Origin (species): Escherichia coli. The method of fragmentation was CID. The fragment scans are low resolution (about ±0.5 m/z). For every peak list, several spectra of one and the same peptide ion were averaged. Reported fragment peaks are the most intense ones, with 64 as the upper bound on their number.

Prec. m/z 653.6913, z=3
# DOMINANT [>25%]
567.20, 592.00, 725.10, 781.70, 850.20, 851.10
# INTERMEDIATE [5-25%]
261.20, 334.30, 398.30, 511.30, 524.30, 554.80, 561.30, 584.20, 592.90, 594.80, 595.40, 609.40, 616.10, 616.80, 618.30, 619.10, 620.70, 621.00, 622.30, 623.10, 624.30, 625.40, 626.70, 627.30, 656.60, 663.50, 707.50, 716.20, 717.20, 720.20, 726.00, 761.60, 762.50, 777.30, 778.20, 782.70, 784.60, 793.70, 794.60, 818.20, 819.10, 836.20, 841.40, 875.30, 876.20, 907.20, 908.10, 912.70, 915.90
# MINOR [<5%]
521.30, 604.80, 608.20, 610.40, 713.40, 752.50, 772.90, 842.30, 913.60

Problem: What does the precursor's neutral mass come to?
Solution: 1958.052 Da, from (m/z − 1.00728) × 3.

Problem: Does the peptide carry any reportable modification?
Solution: Yes. The peptide carries the following: oxidation on M2.

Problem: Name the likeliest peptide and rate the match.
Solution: LM(+15.99)HIHENRPGVLTALNK
P(correct): 98%

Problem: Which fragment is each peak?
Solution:
* 398.30 = b3
* 511.30 = b4
* 524.30 = b8++
* 567.20 = y15+++ or b15+++
* 592.00 = y11++
* 616.10 = y16+++
* 656.60 = y12++
* 707.50 = b12++
* 725.10 = y13++
* 777.30 = b6
* 778.20 = b6 isotope
* 781.70 = y14++
* 793.70 = b14++
* 850.20 = y15++ or b15++
* 907.20 = b16++
* 912.70 = y9
* 913.60 = y9 isotope

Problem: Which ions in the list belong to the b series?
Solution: b3, b4, b6, b8, b12, b14 and b16.

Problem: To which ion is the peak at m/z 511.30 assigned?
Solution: m/z 511.30, ion b4, the first 4 residues (LMHI), charge 1+.

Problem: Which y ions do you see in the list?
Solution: y9, y11, y12, y13, y14 and y16.

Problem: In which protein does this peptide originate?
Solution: D-3-phosphoglycerate dehydrogenase (serA, P0A9T0), residues 340 to 356.